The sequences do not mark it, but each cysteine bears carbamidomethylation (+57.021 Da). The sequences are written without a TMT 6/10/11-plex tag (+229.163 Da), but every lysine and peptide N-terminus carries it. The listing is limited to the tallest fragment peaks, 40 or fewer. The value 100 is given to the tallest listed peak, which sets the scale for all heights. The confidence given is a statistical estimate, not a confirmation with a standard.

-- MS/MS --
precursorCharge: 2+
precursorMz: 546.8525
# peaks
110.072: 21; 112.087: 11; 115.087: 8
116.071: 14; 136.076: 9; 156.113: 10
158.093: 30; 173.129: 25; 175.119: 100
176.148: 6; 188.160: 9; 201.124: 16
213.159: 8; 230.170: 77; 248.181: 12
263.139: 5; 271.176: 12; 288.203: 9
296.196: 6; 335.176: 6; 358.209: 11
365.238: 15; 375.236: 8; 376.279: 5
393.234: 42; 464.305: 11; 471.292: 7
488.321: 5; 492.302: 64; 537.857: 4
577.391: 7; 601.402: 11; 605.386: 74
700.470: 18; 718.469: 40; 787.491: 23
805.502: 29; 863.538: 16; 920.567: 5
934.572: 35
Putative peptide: YVLLSIR
Reliability: confident
PTMs: only the fixed ones
Molecular formula: C49[13C]4H90N11[15N]O12
Matched intensity: 80%
Bond coverage: 6 of 6
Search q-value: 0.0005
Protein match: Prolyl endopeptidase (PREP, P48147)
Residues: 246-252
Taxon: Homo sapiens
Stretches of unproven order: none
Fragment assignments: 175.119 (y1); 288.203 (y2); 375.236 (y3); 488.321 (y4); 601.402 (y5); 700.470 (y6); 393.234 (b1); 492.302 (b2); 605.386 (b3); 718.469 (b4); 805.502 (b5); 158.093 (y1-NH3); 271.176 (y2-NH3); 358.209 (y3-NH3); 471.292 (y4-NH3); 787.491 (b5-H2O); 365.238 (a1); 464.305 (a2); 577.391 (a3); 173.129 (internal LS-CO); 201.124 (internal LS); 213.159 (internal VL); 112.087 (imm R-NH3); 136.076 (imm Y); 230.170 (intact tag)

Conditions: The sample is from Homo sapiens. Sample conditions: material: secretome (cell culture supernatant). enzyme=trypsin. Instrument for these spectra: Q Exactive.